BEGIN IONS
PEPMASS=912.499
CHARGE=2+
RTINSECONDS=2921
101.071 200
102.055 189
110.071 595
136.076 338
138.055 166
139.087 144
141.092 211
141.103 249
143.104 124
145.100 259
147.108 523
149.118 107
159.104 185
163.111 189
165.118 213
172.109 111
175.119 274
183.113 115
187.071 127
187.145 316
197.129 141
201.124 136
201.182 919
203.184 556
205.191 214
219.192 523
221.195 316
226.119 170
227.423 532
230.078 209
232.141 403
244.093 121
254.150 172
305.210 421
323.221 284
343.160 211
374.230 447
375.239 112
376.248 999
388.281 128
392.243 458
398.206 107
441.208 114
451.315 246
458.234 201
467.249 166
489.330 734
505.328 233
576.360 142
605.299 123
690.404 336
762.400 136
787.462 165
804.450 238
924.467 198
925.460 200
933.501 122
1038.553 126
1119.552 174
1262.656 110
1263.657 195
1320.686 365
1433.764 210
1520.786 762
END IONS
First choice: (itraq8)-SLGPQLYGVFPEGR 90%
Molecular formula: C77[13C]7H130N21[15N]O23; Calculated monoisotopic mass: 1822.9884 Da; Share of listed intensity explained: 20%; Cleavages seen: 9 of 13
Assigned peaks:
101.071 → imm Q
102.055 → imm E
136.076 → imm Y
175.119 → y1
232.141 → y2
305.210 → whole tag
392.243 → b1
441.208 → y4-NH3
458.234 → y4
505.328 → b2
605.299 → y5
787.462 → b5
924.467 → y8
1262.656 → y11

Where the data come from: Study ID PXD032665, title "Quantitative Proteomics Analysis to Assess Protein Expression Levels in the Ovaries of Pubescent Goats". The biological source of the sample is Capra hircus. Proteins were subjected to digestion with trypsin. Source instrument: Q Exactive HF.